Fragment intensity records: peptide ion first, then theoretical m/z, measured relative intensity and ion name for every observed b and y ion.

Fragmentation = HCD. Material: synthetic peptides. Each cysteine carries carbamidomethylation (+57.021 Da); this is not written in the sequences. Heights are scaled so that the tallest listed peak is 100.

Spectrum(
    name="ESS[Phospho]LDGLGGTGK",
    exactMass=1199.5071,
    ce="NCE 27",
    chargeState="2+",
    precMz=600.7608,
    mz=[147.113,204.134,217.082,305.182,362.203,384.080,419.225,532.309,589.330,612.191,704.357,817.441,984.440],
    I=[7,14,9,7,13,4,77,15,84,2,100,14,10],
    ion=["y1","y2","b2","y3","y4","b3","y5","y6","y7","b5","y8","y9","y10"]
)

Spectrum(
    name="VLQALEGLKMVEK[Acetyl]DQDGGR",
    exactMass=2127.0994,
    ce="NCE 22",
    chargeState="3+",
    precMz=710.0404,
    mz=[213.160,266.627,289.162,341.218,404.189,412.255,473.715,476.795,523.249,525.340,532.247,542.315,588.769,591.849,647.274,652.817,654.382,656.371,709.359,711.404,737.870,741.423,798.937,802.391,817.380,824.488,858.933,862.966,894.451,946.422,958.481,1015.023,1045.491,1083.623,1176.531,1182.692,1311.734],
    I=[30,1,9,31,7,22,7,4,3,14,10,6,5,5,21,15,11,5,11,4,66,7,6,72,12,9,62,4,93,25,100,9,5,8,2,5,4],
    ion=["b2","y5^2","y3","b3","y4","b4","y8^2","b9^2","y9^2","b5","y5","b10^2","y10^2","b11^2","y6","y11^2","b6","b12^2","y12^2","b7","y13^2","b13^2","b14^2","y14^2","y7","b8","y15^2","b15^2","y16^2","y8","y17^2","y18^2","y9","b10","y10","b11","b12"]
)

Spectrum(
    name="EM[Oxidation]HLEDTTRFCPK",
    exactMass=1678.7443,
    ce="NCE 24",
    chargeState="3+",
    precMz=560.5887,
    mz=[147.113,244.166,277.085,414.144,455.234,512.748,577.269,633.811,702.340,718.800,767.327,771.298,1024.488],
    I=[4,6,14,4,51,12,33,39,100,4,2,12,2],
    ion=["y1","y2","b2","b3","y7^2","y8^2","y9^2","y10^2","y11^2","b11^2","b12^2","b6","y8"]
)

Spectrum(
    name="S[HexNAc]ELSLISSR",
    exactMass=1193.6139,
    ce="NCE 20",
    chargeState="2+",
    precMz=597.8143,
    mz=[262.151,349.183,388.237,462.267,533.245,575.351,662.383,775.467],
    I=[15,59,17,73,14,29,100,95],
    ion=["y2","y3","y7^2","y4","b3","y5","y6","y7"]
)

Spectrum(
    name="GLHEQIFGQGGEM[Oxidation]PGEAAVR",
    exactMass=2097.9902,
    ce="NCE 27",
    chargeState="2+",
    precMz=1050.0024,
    mz=[175.119,274.187,308.172,345.224,416.262,437.214,565.273,678.357,699.378,825.425,846.414,882.447,964.950,1010.505,1032.478,1089.499,1217.558,1253.591,1274.579,1400.626,1421.648,1534.732,1662.790,1791.833],
    I=[22,11,56,11,22,44,78,100,67,56,22,22,67,67,56,56,22,22,67,33,78,22,11,11],
    ion=["y1","y2","b3","y3","y4","b4","b5","b6","y7","b7","y8","b8","y18^2","b9","y10","y11","y12","b12","y13","b13","y14","y15","y16","y17"]
)

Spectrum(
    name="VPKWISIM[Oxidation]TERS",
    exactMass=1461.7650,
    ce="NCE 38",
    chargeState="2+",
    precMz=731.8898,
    mz=[106.050,197.128,262.151,325.223,391.194,492.241,511.303,624.387,633.829,639.277,682.356,752.361,839.393,952.477,1138.556,1266.651],
    I=[5,95,38,49,19,19,46,8,16,16,14,16,100,92,92,19],
    ion=["y1","b2","y2","b3","y3","y4","b4","b5","y10^2","y5","y11^2","y6","y7","y8","y9","y10"]
)

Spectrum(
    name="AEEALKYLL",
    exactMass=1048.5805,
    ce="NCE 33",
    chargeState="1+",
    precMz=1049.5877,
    mz=[201.087,330.130,401.167,514.251,536.344,642.346,649.428,805.409,918.493],
    I=[74,69,100,30,24,5,4,56,17],
    ion=["b2","b3","b4","b5","y4","b6","y5","b7","b8"]
)

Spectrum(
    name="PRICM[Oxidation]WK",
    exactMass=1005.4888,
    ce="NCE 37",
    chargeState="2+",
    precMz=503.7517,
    mz=[147.113,254.161,264.142,333.192,337.659,367.245,430.699,455.225,480.228,527.276,640.258,674.311,753.342,860.391],
    I=[100,56,41,37,8,12,1,3,6,76,4,64,6,9],
    ion=["y1","b2","b4^2","y2","b5^2","b3","b6^2","y6^2","y3","b4","y4","b5","y5","b6"]
)